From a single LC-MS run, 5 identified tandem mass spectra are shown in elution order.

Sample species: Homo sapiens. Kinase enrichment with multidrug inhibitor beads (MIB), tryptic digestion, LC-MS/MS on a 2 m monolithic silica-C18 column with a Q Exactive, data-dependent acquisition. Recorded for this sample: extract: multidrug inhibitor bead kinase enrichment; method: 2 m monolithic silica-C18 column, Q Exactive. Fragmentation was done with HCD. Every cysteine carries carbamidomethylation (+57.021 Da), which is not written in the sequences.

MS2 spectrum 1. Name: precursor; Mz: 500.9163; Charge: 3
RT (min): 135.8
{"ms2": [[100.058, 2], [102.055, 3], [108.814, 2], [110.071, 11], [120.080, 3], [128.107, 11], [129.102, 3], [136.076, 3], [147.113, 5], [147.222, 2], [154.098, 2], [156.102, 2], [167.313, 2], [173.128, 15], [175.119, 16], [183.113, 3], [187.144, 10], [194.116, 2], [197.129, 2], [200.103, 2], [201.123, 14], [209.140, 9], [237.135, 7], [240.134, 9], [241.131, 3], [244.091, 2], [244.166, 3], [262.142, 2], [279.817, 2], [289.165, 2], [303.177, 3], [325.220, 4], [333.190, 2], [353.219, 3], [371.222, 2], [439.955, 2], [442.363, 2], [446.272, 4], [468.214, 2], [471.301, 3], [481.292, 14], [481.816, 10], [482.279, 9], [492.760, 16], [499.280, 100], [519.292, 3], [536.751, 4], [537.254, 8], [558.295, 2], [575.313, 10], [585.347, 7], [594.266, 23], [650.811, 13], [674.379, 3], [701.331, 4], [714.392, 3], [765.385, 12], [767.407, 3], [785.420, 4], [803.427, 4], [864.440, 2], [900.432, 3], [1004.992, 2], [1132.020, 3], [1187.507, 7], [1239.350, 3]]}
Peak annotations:
y1 +K	147.113
y2 +P	244.166
y4 +AR	471.301
y5 +N	585.347
y6 +E	714.392
y7 +A	785.420
y10²⁺ +GDD	536.751
y11 +N(+0.98)	1187.507
y11²⁺	594.266
y12²⁺ +I	650.811
y13²⁺ +T	701.331
b2 +VT	201.123
y1-H2O	129.102
y7-H2O	767.407
b2-H2O	183.113
a2	173.128
imm(E)	102.055
Matches:
1) VTIN(+0.98)GDDAENARPK 99%
Calculated mass: 1499.7216 Da
Explained intensity: 26%
Protein match: ADP-sugar pyrophosphatase (NUDT5, Q9UKK9)

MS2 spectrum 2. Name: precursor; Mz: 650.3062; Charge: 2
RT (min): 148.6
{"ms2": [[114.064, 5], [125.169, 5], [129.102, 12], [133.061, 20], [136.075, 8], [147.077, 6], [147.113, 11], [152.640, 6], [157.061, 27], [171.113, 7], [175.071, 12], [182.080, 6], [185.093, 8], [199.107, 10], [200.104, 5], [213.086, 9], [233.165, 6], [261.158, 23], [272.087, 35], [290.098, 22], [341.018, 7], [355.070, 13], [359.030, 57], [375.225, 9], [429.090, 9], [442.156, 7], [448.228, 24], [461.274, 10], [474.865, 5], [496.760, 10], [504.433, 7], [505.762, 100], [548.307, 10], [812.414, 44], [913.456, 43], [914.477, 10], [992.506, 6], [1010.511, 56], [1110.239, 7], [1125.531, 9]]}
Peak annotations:
y1 +K	147.113
y3 +GG	261.158
y5 +SL	461.274
y6 +S	548.307
y8 +YT	812.414
y9 +T	913.456
y10 +P	1010.511
y10²⁺	505.762
y11 +D	1125.531
b2 +SS	175.071
b3 +D	290.098
y1-H2O	129.102
y9-H2O²⁺	448.228
y10-H2O	992.506
y10-H2O²⁺	496.760
b2-H2O	157.061
b3-H2O	272.087
a2	147.077
internal LG	171.113
internal DP-CO	185.093
internal PT	199.107
internal DP	213.086
imm(Y)	136.075
Matches:
1) SSDPTYTSSLGGK 99%
Calculated mass: 1298.5990 Da
Explained intensity: 73%
Protein match: Ephrin type-B receptor 4 (EPHB4, P54760)

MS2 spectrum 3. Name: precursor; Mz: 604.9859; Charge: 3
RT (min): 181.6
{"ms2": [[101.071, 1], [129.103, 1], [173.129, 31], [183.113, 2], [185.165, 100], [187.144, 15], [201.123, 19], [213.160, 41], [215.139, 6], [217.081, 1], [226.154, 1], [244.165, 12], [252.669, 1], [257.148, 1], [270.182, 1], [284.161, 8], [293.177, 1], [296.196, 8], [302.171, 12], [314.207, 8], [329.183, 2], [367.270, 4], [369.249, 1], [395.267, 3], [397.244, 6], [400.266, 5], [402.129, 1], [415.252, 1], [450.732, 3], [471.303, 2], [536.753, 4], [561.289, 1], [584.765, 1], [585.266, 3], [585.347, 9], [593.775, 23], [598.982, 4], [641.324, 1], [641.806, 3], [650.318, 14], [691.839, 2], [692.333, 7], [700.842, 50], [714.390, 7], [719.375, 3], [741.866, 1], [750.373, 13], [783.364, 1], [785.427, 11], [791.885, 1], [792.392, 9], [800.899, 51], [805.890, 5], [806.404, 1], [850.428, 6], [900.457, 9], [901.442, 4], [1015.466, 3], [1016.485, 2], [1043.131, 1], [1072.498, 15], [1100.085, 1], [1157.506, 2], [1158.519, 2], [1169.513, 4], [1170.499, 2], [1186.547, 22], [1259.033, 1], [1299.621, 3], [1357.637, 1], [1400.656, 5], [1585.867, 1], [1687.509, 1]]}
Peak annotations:
y2 +PK	244.165
y3 +R	400.266
y4 +A	471.303
y5 +N	585.347
y5²⁺	293.177
y6 +E	714.390
y7 +A	785.427
y8 +D	900.457
y8²⁺	450.732
y10 +GD	1072.498
y10²⁺	536.753
y11 +N	1186.547
y11²⁺	593.775
y12 +I	1299.621
y12²⁺	650.318
y13²⁺ +T	700.842
y14²⁺ +V	750.373
y15²⁺ +T	800.899
y16²⁺ +V	850.428
b2 +IV	213.160
b3 +T	314.207
y1-H2O	129.103
y2-H2O	226.154
y11-NH3	1169.513
y11-H2O²⁺	584.765
y11-NH3²⁺	585.266
y12-NH3²⁺	641.806
y13-H2O²⁺	691.839
y13-NH3²⁺	692.333
y14-NH3²⁺	741.866
y15-H2O²⁺	791.885
y15-NH3²⁺	792.392
b3-H2O	296.196
b4-H2O	395.267
a2	185.165
precursor-H2O³⁺	598.982
internal VT-CO	173.129
internal VT-H2O	183.113
internal TI-CO	187.144
internal VT	201.123
internal TI	215.139
internal TVT-H2O	284.161
internal TVT	302.171
internal TIN	329.183
internal TVTI	415.252
Matches:
1) IVTVTINGDDAENARPK 99%
Calculated mass: 1811.9377 Da
Explained intensity: 91%
Protein match: ADP-sugar pyrophosphatase (NUDT5, Q9UKK9)

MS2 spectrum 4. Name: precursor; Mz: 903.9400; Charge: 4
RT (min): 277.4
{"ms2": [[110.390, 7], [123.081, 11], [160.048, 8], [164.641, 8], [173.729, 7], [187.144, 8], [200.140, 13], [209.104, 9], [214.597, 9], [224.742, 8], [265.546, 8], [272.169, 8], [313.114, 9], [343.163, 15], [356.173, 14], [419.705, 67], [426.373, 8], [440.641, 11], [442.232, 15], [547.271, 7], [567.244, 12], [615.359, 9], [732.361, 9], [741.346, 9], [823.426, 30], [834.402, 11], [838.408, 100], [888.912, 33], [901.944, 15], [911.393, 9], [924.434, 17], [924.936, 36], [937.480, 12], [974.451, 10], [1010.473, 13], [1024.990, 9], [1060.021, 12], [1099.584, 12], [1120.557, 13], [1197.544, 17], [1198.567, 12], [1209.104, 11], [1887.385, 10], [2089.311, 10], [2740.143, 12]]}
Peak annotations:
y2 +PR	272.169
y7	741.346
y8 +P	838.408
y8²⁺	419.705
y9 +V	937.480
y17²⁺	888.912
y18²⁺ +A	924.434
y21²⁺ +ATV	1060.021
b2 +AH	209.104
b3 +F	356.173
b12	1197.544
y18²⁺ iso1	924.936
Matches:
1) AHFPETIAGSDAPSLATVAGTCVDHAVVPPGGEEPR 90%
Calculated mass: 3611.7315 Da
Explained intensity: 48%
Protein match: Ephrin type-A receptor 2 (EPHA2, P29317)

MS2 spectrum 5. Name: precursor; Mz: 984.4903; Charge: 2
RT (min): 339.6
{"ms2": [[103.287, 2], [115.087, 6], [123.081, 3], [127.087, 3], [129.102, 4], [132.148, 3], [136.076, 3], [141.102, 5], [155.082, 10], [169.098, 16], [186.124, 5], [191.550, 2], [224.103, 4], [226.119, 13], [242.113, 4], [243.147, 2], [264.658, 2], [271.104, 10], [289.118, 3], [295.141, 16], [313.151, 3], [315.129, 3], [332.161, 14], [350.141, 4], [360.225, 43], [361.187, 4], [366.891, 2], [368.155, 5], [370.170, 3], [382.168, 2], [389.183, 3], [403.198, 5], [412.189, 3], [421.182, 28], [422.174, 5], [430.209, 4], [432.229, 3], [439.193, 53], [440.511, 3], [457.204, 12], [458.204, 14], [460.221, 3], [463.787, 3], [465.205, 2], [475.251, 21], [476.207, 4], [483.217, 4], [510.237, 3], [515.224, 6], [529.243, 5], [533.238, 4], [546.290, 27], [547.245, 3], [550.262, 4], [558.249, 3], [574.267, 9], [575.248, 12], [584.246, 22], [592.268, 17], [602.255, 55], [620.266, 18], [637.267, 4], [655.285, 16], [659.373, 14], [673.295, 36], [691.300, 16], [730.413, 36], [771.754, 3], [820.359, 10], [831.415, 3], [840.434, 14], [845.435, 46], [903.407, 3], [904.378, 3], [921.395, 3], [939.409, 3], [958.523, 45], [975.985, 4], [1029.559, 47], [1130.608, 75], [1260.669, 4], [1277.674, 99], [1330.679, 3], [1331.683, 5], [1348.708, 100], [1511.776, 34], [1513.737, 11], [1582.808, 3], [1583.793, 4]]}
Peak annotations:
y4	360.225
y5 +D	475.251
y6 +A	546.290
y7 +L	659.373
y8 +A	730.413
y9 +D	845.435
y10 +L	958.523
y11 +A	1029.559
y12 +T	1130.608
y13 +F	1277.674
y14 +A	1348.708
y15 +Y	1511.776
y16 +A	1582.808
y17²⁺ +P	840.434
b4	289.118
b6 +PA	457.204
b7 +Y	620.266
b8 +A	691.300
b10 +FT	939.409
y1-H2O	129.102
y14-NH3	1331.683
b4-H2O	271.104
b5-H2O	368.155
b6-H2O	439.193
b7-H2O	602.255
b8-H2O	673.295
b9-H2O	820.359
a7	592.268
precursor-NH3²⁺	975.985
internal GP-CO	127.087
internal PA-CO	141.102
internal GP	155.082
internal PA	169.098
internal SGP-H2O	224.103
internal GPA	226.119
internal SGP	242.113
internal SGPA	313.151
internal PAY	332.161
internal GPAY	389.183
internal PAYA	403.198
internal PAYAF	550.262
imm(Y)	136.076
Matches:
1) SGSGPAYAFTALDALADGGVK 99%
Calculated mass: 1966.9636 Da
Explained intensity: 79%
Protein match: Pyrroline-5-carboxylate reductase 1, mitochondrial (PYCR1, P32322)